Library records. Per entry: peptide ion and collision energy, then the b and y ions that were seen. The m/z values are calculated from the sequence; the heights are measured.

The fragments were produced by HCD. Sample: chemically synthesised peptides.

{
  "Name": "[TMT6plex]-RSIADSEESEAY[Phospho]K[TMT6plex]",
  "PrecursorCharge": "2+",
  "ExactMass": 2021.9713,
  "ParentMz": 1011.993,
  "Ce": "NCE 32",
  "m_z": [376.276,386.271,586.387,619.305,657.424,690.343,772.451,906.417,988.526,1035.460,1117.569,1251.534,1333.643,1366.561,1404.680,1637.714],
  "rel_int": [19.0,17.0,7.0,8.0,7.0,17.0,100.0,15.0,14.0,6.0,13.0,56.0,13.0,5.0,4.0,7.0],
  "ion": ["y1","b1","b3","y2","b4","y3","b5","y5","b7","y6","b8","y8","b10","y9","b11","y12"]
}

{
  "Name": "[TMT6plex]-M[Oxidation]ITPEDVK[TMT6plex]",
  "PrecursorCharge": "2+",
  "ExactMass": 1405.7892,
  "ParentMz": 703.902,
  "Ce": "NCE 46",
  "m_z": [376.276,377.206,475.344,490.290,590.371,719.414,816.466,917.514,1030.598],
  "rel_int": [71.0,32.0,100.0,6.0,25.0,9.0,75.0,8.0,3.0],
  "ion": ["y1","b1","y2","b2","y3","y4","y5","y6","y7"]
}

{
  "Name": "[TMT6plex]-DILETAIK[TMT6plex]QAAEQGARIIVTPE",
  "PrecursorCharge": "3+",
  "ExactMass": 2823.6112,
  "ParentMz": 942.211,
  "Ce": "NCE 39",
  "m_z": [148.060,245.113,345.197,346.161,458.281,571.365,671.921,700.408,735.950,771.469,801.456,806.987,827.499,871.509,872.493,898.536,920.528,935.538,955.557,964.049,977.070,985.577,999.567,1063.113,1083.616,1184.176,1190.702,1212.658,1240.236,1240.718,1283.695,1354.733,1482.791],
  "rel_int": [5.0,99.0,100.0,20.0,45.0,36.0,39.0,48.0,30.0,30.0,32.0,21.0,15.0,22.0,32.0,5.0,9.0,9.0,16.0,10.0,5.0,21.0,11.0,12.0,19.0,5.0,8.0,12.0,5.0,13.0,20.0,19.0,12.0],
  "ion": ["y1","y2","b1","y3","b2","b3","b8 2+","b4","b9 2+","b10 2+","b5","b11 2+","y7","b12 2+","b6","y8","y15 2+","b13 2+","y9","b14 2+","y16 2+","b7","b15 2+","y18 2+","y10","y20 2+","b18 2+","y11","b19 2+","y21 2+","y12","y13","y14"]
}

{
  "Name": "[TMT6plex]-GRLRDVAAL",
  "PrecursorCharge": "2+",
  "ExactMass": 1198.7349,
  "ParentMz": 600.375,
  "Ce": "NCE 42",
  "m_z": [132.102,203.139,287.192,356.743,414.256,443.293,463.790,499.309,534.827,556.377,644.373,757.457],
  "rel_int": [40.0,40.0,11.4,77.1,100.0,22.9,25.7,51.4,31.4,14.3,14.3,14.3],
  "ion": ["y1","y2","b1","b4 2+","b5 2+","b2","b6 2+","b7 2+","b8 2+","b3","y6","y7"]
}

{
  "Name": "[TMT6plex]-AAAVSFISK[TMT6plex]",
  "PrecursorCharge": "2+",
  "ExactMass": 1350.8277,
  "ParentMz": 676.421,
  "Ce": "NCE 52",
  "m_z": [301.207,372.244,376.276,443.282,463.308,542.350,576.392,629.382,723.460,776.450,810.492],
  "rel_int": [85.0,100.0,17.0,80.0,18.0,30.0,6.0,23.0,2.0,2.0,3.0],
  "ion": ["b1","b2","y1","b3","y2","b4","y3","b5","y4","b6","y5"]
}

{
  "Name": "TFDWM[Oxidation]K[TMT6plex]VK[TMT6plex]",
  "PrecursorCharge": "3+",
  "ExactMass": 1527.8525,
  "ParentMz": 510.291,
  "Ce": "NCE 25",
  "m_z": [249.123,364.150,376.276,416.805,475.344,490.322,527.765,550.230,577.299,583.362,640.875,697.265,714.410],
  "rel_int": [15.0,13.0,22.0,26.0,13.0,30.0,6.0,2.0,3.0,30.0,100.0,1.0,4.0],
  "ion": ["b2","b3","y1","y3 2+","y2","y4 2+","b6 2+","b4","b7 2+","y5 2+","y6 2+","b5","y7 2+"]
}

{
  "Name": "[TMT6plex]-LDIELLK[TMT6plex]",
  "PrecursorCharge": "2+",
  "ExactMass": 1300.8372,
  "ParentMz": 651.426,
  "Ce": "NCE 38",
  "m_z": [343.254,376.276,458.281,489.360,571.365,602.444,700.408,731.486,813.492,844.570,926.576,959.597],
  "rel_int": [27.0,100.0,53.0,29.0,12.0,25.0,32.0,26.0,20.0,20.0,20.0,18.0],
  "ion": ["b1","y1","b2","y2","b3","y3","b4","y4","b5","y5","b6","y6"]
}

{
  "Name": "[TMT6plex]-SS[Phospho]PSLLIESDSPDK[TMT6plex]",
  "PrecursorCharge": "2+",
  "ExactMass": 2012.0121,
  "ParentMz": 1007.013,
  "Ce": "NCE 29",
  "m_z": [317.202,376.276,484.201,588.355,675.387,781.369,877.446,894.453,1007.538,1119.573,1136.580,1232.657,1338.639,1345.741,1529.826,1637.751],
  "rel_int": [2.0,16.0,10.0,5.0,16.0,1.0,4.0,3.0,100.0,4.0,2.0,3.0,3.0,1.0,10.0,1.0],
  "ion": ["b1","y1","b2","y3","y4","b5","y6","b6","b7","y8","b8","y9","b10","y10","y12","b13"]
}